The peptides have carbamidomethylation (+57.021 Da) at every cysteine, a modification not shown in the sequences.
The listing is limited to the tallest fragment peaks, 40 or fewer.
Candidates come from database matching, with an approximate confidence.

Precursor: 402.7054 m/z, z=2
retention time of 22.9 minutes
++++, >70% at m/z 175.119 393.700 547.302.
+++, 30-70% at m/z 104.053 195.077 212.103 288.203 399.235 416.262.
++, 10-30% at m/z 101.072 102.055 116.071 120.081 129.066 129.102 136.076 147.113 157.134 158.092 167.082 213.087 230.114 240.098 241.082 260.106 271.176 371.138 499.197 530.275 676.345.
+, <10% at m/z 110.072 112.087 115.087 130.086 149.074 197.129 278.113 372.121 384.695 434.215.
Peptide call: QMEIAGR (confidence 75%); AMGEQLR (confidence 20%)
Matched peaks (first sequence):
- a1, 101.07
- imm(E), 102.06
- imm(M), 104.05
- imm(R-NH3), 112.09
- internal AG, 129.07
- y1-NH3, 158.09
- y1, 175.12
- b2, 260.11
- b3-H2O, 371.14
- b3-NH3, 372.12
- parent-H2O 2+, 393.70
- y4-NH3, 399.24
- y4, 416.26
- y6, 676.35

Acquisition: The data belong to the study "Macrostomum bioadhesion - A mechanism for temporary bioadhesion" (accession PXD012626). The sample comes from Macrostomum lignano. Sample conditions: strain: DV1. Enzyme used for proteolysis: trypsin. Run on Q Exactive, fragmented with HCD.